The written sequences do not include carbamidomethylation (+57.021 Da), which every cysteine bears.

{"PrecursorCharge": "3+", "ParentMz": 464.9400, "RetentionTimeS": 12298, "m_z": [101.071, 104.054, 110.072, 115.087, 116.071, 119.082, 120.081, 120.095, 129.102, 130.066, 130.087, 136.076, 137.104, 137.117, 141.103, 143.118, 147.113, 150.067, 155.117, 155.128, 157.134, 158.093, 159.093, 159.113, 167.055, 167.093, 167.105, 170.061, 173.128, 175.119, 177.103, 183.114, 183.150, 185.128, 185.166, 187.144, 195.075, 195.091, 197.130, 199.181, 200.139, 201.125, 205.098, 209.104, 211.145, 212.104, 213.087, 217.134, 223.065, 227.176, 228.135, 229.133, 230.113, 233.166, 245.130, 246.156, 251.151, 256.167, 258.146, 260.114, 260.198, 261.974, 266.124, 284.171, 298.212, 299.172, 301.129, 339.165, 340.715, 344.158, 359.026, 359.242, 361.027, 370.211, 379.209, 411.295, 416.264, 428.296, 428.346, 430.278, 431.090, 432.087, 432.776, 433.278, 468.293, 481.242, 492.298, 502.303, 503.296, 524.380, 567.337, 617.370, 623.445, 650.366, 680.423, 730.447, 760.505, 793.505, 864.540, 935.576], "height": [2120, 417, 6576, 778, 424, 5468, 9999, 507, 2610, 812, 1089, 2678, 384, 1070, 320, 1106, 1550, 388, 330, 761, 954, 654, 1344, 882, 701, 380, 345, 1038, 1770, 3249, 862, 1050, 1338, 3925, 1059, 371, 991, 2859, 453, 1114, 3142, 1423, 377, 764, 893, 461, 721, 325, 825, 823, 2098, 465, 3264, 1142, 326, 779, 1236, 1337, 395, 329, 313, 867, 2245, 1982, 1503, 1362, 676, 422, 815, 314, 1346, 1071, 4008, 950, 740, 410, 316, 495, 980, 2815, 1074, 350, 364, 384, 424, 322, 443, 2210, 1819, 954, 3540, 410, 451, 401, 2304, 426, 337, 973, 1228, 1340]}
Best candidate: TQNLAALLHAIAR isolated at M+1 (prob. 85%)
Modifications: none
Elemental formula: C61H106N20O17
Calculated monoisotopic mass: 1390.8045 Da
Intensity explained: 32%
From protein: Endoplasmic reticulum aminopeptidase 2 (ERAP2, Q6P179)
Taxon: Homo sapiens
Annotation:
Imm-Q 101.071
Imm-H 110.072
y1-17 158.093
y1 175.119
b2-18 212.104
b2-17 213.087
y2-17 229.133
b2 230.113
y2 246.156
internal LAA 256.167
y5^2+ 284.171
internal ALL 298.212
internal NLA 299.172
y6^2+ 340.715
b3 344.158
y3 359.242
internal NLAA 370.211
y4 430.278
y8^2+ 432.776
y8^2+ 13C 433.278
y9^2+ 468.293
y5 567.337
y6 680.423
y7 793.505
y8 864.540
y9 935.576

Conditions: In terms of species, the sample is from Homo sapiens. The sample: material: eutopic endometrial stromal cells; method: SILAC spike-in standard, Q Exactive LC-MS/MS. Protease: trypsin. Fragmentation: HCD.